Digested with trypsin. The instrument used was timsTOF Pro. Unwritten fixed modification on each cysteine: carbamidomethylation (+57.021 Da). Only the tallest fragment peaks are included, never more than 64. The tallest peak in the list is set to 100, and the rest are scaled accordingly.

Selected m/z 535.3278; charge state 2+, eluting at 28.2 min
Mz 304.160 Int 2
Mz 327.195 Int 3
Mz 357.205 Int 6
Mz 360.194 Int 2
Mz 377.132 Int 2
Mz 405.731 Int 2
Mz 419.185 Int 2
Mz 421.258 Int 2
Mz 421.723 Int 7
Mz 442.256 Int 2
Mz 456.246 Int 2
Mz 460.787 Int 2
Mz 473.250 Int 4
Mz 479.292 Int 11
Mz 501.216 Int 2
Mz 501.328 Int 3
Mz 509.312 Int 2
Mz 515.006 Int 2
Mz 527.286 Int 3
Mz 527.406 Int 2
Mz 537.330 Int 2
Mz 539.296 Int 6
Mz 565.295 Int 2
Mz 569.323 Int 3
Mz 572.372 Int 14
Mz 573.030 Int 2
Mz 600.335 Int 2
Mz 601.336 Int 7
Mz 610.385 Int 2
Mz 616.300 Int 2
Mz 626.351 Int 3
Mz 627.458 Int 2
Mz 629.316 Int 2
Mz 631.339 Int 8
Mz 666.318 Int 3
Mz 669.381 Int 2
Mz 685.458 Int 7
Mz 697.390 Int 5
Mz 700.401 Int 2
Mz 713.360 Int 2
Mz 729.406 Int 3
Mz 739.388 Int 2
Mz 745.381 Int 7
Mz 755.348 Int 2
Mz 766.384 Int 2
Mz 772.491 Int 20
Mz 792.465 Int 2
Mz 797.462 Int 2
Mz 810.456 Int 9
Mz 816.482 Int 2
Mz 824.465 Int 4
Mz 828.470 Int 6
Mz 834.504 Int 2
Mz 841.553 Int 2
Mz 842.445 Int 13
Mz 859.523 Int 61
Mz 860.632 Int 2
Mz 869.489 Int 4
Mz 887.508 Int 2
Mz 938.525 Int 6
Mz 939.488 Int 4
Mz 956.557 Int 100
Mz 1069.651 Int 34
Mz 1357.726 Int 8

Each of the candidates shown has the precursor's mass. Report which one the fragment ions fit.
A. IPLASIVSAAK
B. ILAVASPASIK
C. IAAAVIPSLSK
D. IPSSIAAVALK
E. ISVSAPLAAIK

Option: D; peptide: IPSSIAAVALK. Matched b and y ions stand at 1 for A, 1 for B, 0 for C, 6 for D and 1 for E.

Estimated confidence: 99%
Annotated peaks: 501.33 is y5, 572.37 is y6, 685.46 is y7, 772.49 is y8, 859.52 is y9, 956.56 is y10, 569.32 is b6, 810.46 is b9, 421.26 is y9-H2O(2+), 792.47 is b9-H2O, 1069.65 is parent, 456.25 is internal PSSIA